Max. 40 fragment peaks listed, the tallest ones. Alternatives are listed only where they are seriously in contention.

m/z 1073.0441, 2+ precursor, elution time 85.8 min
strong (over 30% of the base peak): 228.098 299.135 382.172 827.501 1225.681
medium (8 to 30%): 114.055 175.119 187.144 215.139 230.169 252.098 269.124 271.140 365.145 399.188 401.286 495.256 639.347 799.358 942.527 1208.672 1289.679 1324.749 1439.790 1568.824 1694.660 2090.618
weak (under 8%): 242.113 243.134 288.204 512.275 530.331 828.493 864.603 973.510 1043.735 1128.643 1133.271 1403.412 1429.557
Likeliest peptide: [+42.0106]-ANATLEDVPSVDLM[+15.9949]TELLR (confidence 0.90)
Modifications: acetylation on the N-terminus and oxidation on M14
Formula: C91H153N23O34S
Calculated mass: 2144.0671 Da
Matched intensity: 74%
Bond coverage: 8 of 18
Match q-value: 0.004
Protein match: adenylate kinase (KIW84_042018, A0A9D5AS10)
Position in protein: 2-20
Species: Pisum sativum
Precursor neutral mass: 2144.074 Da
Peak annotations:
m/z 1225.681: y(11)-CH4SO+
m/z 382.172: b(4)-H2O+
m/z 228.098: b(2)+
m/z 299.135: b(3)+
m/z 827.501: y(7)-CH4SO+
m/z 495.256: b(5)-H2O+
m/z 175.119: y(1)+
m/z 271.140: a(3)+
m/z 114.055: b(1)+
m/z 399.188: internal-DVPS
m/z 1568.824: y(14)-CH4SO+
m/z 1324.749: y(12)-CH4SO+
m/z 187.144: internal-TL-CO
m/z 1289.679: y(11)+
m/z 215.139: internal-TL
m/z 401.286: y(3)+
m/z 942.527: y(8)-CH4SO+
m/z 530.331: y(4)+
m/z 512.275: internal-PSVDL
m/z 288.204: y(2)+
m/z 243.134: internal-LE

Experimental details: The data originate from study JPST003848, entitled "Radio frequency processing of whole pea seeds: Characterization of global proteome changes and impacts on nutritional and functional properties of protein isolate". Origin (species): Lathyrus oleraceus subsp. oleraceus. The peptides result from digestion with trypsin. The measurements were made on Q Exactive.